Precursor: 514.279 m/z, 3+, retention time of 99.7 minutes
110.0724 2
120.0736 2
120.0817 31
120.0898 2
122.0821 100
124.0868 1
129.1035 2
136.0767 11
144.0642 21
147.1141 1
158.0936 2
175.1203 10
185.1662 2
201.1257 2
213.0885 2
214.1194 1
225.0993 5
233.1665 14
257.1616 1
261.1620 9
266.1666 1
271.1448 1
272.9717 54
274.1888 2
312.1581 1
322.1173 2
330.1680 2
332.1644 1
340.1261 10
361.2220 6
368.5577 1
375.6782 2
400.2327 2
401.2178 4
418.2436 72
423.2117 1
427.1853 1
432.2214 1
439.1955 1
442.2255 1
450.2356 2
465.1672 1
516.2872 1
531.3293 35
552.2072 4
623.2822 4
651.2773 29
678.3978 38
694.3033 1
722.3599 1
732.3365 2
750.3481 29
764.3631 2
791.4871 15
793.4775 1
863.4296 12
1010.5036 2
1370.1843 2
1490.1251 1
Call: SHDPDVVLFLGSVR
Confidence in the match: 99%
Modified residues: none; Elemental formula: C69H109N19O21; Theoretical neutral mass: 1539.8045 Da; Share of listed intensity explained: 62%; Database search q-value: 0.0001; Source protein: Serpin 2, putative (8053088, B7PKZ6); Order taken from the database: S1-H2, P4-D5
Ion assignments:
418.2436	y4
678.3978	y6
531.3293	y5
120.0817	F immonium
651.2773	b6
750.3481	b7
791.4871	y7
233.1665	internal LF-CO
863.4296	b8
340.1261	b3
175.1203	y1
261.1620	internal LF
361.2220	y3
225.0993	b2
552.2072	b5
401.2178	y4-NH3
623.2822	a6
213.0885	internal DP
274.1888	y2
110.0724	H immonium
1010.5036	b9
158.0936	y1-NH3
322.1173	b3-H2O
732.3365	b7-H2O
375.6782	b7(2+)
400.2327	y4-H2O
427.1853	internal DPDV
312.1581	internal PDV
257.1616	y2-NH3
432.2214	b8(2+)
266.1666	y5(2+)
423.2117	b8-H2O(2+)

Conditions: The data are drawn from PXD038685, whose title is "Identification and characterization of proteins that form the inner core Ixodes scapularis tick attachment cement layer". The study covers Ixodes scapularis and Oryctolagus cuniculus. Sample details: extract: urea protein extract, trypsin digest. Enzyme: trypsin. Analysis was carried out on Q Exactive HF.